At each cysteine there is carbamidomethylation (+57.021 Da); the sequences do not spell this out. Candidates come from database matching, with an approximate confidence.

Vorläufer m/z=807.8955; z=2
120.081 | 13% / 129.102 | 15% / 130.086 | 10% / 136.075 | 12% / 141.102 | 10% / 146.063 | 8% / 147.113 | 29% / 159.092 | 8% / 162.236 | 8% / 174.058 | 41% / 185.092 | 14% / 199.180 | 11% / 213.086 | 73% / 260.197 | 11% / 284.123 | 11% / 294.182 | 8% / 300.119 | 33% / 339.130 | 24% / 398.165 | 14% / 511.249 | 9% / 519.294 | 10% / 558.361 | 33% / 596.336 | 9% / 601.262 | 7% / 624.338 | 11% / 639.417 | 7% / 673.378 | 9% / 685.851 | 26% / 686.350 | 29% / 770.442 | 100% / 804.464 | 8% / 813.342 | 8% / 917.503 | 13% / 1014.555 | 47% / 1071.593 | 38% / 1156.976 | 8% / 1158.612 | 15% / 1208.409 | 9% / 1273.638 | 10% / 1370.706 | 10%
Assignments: 120.08: F immonium; 129.10: y1-H2O; 130.09: y1-NH3; 146.06: a1; 147.11: y1; 174.06: b1; 185.09: internal PD-CO; 213.09: internal PD; 260.20: y2; 284.12: internal APD; 300.12: internal PDS; 398.17: internal PDGQ; 511.25: internal PDGQL; 558.36: y5; 601.26: internal PDSGPF; 624.34: internal PDGQLL; 673.38: y6; 685.85: y13^2+; 686.35: y13^2+ M+1; 770.44: y7; 917.50: y8; 1014.56: y9; 1071.59: y10; 1158.61: y11; 1273.64: y12; 1370.71: y13
Best match: (+42.01)-MAPDSGPFPDGQLLK
Chance of being right: 0.99
Chemical formula: C72H111N17O23S
Calculated monoisotopic mass: 1613.7759 Da
Intensity explained: 82%
Bonds covered: 12 of 14
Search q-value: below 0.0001
From protein: ATPase family gene 2 protein homolog B (Afg2b, A0A7N9VSG0)
Organism: Mus musculus
Precursor neutral mass: 1613.776 Da

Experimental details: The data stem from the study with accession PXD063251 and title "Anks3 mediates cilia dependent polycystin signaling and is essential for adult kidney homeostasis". Derived from Mus musculus. Anti-Anks3 immunoprecipitation with Protein G magnetic beads; SDS-PAGE, 75 kDa band excised, in-gel reduction, alkylation and trypsin digestion; nanoACQUITY C18 nanoLC, Orbitrap HCD MS/MS, label-free quantitation, triplicate injections. Sample details: strain: Pkd1 flox/flox; Pax8rtTA; TetOCre; material: primary kidney cell culture; extract: anti-Anks3 immunoprecipitate, 75 kDa gel band. The digest was prepared with trypsin. Tandem mass spectra were obtained on Q Exactive Plus.